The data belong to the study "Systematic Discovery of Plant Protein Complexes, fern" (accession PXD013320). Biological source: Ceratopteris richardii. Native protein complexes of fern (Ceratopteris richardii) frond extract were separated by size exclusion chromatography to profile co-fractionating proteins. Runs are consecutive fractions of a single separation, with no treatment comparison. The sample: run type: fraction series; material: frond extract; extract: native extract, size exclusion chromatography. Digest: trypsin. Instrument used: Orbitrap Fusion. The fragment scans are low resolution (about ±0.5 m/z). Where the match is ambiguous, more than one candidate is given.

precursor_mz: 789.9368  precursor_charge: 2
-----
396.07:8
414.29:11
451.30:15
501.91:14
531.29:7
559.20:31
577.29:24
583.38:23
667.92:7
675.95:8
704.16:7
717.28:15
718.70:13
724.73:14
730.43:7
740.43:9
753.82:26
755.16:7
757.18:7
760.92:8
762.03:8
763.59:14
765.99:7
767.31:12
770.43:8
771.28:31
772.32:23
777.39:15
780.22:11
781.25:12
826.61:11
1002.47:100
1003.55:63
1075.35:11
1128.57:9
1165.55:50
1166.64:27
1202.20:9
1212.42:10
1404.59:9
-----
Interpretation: ATAGIYPLQNVYIR - 0.90
Modified residues: none | Elemental formula: C73H115N19O20 | Calculated mass: 1577.8566 Da | Bond coverage: 5 of 13 | Neutral mass: 1577.859 Da
Assignments:
-----
396.07:8 <b5-18>
414.29:11 <b5>
451.30:15 <y3>
501.91:14 <y8^2>
531.29:7 <n/a>
559.20:31 <b6-18>
577.29:24 <b6>
583.38:23 <y9^2>
667.92:7 <n/a>
675.95:8 <n/a>
704.16:7 <y12^2>
717.28:15 <n/a>
718.70:13 <n/a>
724.73:14 <n/a>
730.43:7 <n/a>
740.43:9 <n/a>
753.82:26 <n/a>
755.16:7 <n/a>
757.18:7 <n/a>
760.92:8 <n/a>
762.03:8 <n/a>
763.59:14 <n/a>
765.99:7 <n/a>
767.31:12 <n/a>
770.43:8 <n/a>
771.28:31 <n/a>
772.32:23 <n/a>
777.39:15 <n/a>
780.22:11 <n/a>
781.25:12 <p-18^2>
826.61:11 <n/a>
1002.47:100 <y8>
1003.55:63 <y8 iso1>
1075.35:11 <n/a>
1128.57:9 <b11>
1165.55:50 <y9>
1166.64:27 <y9 iso1>
1202.20:9 <n/a>
1212.42:10 <n/a>
1404.59:9 <b13>
-----